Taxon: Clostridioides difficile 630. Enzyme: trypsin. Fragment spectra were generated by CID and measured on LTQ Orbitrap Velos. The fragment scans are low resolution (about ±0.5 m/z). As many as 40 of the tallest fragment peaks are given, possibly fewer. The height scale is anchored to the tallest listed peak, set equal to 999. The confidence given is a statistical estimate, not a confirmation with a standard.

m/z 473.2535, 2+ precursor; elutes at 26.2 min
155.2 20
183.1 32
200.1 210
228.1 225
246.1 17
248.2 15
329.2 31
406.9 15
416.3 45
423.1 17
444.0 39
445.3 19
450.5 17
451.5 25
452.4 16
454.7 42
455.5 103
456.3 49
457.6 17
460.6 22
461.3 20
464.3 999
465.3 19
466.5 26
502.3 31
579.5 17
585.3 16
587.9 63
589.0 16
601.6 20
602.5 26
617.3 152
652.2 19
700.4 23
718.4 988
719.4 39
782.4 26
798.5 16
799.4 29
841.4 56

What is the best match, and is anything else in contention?
NLTDNQLK
Posterior probability: 99%

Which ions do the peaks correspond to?
464.3 → parent-H2O²⁺
718.4 → y6
228.1 → b2
200.1 → a2
617.3 → y5
719.4 → y6 13C
329.2 → b3
502.3 → y4
799.4 → b7
782.4 → b7-NH3
700.4 → y6-H2O

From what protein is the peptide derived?
Peptidase, M19 family (CD630_16460, Q186K2), residues 203 to 210.

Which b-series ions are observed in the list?
b2, b3 and b7.

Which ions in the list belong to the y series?
y4, y5 and y6.

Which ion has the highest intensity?
m/z 464.3 corresponds to parent-H2O²⁺, i.e. the whole peptide after loss of water.